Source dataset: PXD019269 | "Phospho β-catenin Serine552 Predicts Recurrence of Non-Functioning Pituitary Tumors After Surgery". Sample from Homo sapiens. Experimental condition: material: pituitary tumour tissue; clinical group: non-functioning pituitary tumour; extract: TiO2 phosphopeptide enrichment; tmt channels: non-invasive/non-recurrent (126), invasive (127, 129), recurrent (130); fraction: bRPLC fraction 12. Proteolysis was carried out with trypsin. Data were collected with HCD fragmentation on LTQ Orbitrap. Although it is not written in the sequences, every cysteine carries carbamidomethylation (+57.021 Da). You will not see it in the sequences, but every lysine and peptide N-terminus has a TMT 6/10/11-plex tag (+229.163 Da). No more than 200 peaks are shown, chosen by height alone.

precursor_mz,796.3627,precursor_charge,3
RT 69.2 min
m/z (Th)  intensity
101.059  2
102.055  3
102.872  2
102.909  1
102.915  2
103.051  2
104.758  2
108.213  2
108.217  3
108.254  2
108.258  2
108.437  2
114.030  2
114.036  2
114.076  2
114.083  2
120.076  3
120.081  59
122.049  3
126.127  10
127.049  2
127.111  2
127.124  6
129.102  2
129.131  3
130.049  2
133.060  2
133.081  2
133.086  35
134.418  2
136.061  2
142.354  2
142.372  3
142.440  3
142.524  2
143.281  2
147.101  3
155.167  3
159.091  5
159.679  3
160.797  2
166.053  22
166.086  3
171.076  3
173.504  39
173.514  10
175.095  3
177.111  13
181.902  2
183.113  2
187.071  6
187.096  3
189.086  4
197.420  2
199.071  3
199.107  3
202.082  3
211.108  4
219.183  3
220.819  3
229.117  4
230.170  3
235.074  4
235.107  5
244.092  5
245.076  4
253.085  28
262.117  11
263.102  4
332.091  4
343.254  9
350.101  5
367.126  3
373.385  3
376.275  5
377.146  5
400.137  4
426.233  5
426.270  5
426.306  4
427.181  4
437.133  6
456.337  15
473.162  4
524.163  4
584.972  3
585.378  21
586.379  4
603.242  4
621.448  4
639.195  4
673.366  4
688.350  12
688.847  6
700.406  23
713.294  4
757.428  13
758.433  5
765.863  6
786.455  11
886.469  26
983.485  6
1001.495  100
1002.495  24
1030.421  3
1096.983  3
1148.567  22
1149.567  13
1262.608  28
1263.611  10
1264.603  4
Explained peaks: y1 166.053; y2 253.085; y3 367.126; b1 343.254; b2 456.337; b3 585.378; b4 700.406; b5 757.428; b6 886.469; b7 1001.495; b8 1148.567; b9 1262.608; y2-64 189.086; y2-18 235.074; y3-17 350.101; y4-17 437.133; y5-17 524.163; y6-17 639.195; b7-18 983.485; internal-GE 187.071; internal-SN 202.082; internal-LD 229.117; internal-DF-28 235.107; internal-GDA 244.092; internal-ED 245.076; internal-FN 262.117; internal-DF 263.102; internal-DFN 377.146; immonium E 102.055; immonium F 120.081; intact tag 230.170; tag reporter 126.127; tag reporter 127.124; tag reporter 129.131; b3+i 586.379; b5+i 758.433; b7+i 1002.495; b8+i 1149.567; b9+i 1263.611
Likeliest peptide: LLEDGEDFNLGDALDSSNSM[+15.9949]
Confidence: 0.99
PTMs: oxidation on M20
Precursor mass error: -0.9 ppm
Explained intensity: 63%
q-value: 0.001
Source protein: Keratin, type I cytoskeletal 18 (KRT18, P05783)
Order not shown by the fragments: L10-S17